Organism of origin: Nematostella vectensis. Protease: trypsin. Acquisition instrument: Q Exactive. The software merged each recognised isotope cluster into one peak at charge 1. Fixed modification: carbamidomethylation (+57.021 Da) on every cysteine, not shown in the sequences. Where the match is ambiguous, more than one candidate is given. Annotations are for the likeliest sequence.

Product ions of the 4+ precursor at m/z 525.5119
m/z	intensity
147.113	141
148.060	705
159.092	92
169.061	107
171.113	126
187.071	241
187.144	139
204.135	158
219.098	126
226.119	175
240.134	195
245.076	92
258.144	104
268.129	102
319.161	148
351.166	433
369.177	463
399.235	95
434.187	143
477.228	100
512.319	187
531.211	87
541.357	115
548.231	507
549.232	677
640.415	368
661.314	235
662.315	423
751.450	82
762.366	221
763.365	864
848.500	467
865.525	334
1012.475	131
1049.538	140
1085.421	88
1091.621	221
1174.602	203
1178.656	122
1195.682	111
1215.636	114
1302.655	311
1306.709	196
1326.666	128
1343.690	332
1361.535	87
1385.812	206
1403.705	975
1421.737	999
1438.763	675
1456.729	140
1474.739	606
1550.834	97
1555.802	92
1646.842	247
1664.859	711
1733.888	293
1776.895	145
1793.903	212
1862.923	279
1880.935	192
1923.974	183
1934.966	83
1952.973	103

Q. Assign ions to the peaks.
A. 148.060 -> y1 +E, 219.098 -> y2 +A, 399.235 -> b3 +RLE, 512.319 -> b4 +L, 640.415 -> b5 +K, 865.525 -> b7 +PQ, 1091.621 -> b9 +PE, 1178.656 -> b10 +S, 1306.709 -> b11 +Q, 1421.737 -> b12 +D, 1664.859 -> b14 +KD, 1793.903 -> b15 +E, 1880.935 -> b16 +S, 848.500 -> b7-NH3, 1646.842 -> b14-H2O, 1862.923 -> b16-H2O

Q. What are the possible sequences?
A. RLELKPQPESQDKDESAE
How sure: 0.99

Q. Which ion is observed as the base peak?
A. That's b12 at m/z 1421.737, in other words the first 12 residues (RLELKPQPESQD), charge 1+.

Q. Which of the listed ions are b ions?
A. b3, b4, b5, b7, b9, b10, b11, b12, b14, b15 and b16.

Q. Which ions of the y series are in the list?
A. y1 and y2.

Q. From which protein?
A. DUF985 domain-containing protein (NEMVEDRAFT_v1g192342, A7SQ90), residues 164 to 181.